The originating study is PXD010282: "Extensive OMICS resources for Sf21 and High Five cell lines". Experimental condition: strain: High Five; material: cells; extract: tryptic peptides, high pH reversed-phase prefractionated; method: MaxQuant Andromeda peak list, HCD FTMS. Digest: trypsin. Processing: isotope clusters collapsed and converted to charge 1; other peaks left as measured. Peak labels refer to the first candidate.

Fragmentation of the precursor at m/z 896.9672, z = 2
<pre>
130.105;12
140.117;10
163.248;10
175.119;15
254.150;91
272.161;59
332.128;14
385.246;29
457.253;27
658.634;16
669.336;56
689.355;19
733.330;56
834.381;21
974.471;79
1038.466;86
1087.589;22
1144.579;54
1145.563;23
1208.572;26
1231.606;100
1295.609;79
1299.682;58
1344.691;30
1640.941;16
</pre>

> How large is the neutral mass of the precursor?
The calculation (m/z − 1.00728) × 2 returns 1791.920 Da.

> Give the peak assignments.
m/z 175.12: y1
m/z 254.15: b3-H2O
m/z 272.16: b3
m/z 385.25: b4
m/z 457.25: y4-CH4SO
m/z 669.34: y6-CH4SO
m/z 733.33: y6
m/z 834.38: y7
m/z 974.47: y9-CH4SO
m/z 1038.47: y9
m/z 1144.58: y11-CH4SO
m/z 1208.57: y11
m/z 1231.61: y12-CH4SO
m/z 1295.61: y12
m/z 1344.69: y13-CH4SO

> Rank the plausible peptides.
ASIILSGLGFTPDM(ox)QAR [confident]

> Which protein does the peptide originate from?
ATP-binding cassette sub-family F member 3 (LOC113504503, A0A7E5WR56, Trichoplusia ni), residues 305 to 321.

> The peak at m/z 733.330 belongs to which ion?
m/z: 733.330 | Ion: y6 | Description: the last 6 residues (PDMQAR), charge 1+

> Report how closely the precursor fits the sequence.
Taking 896.9667 as the calculated m/z, the error equals +0.5 ppm.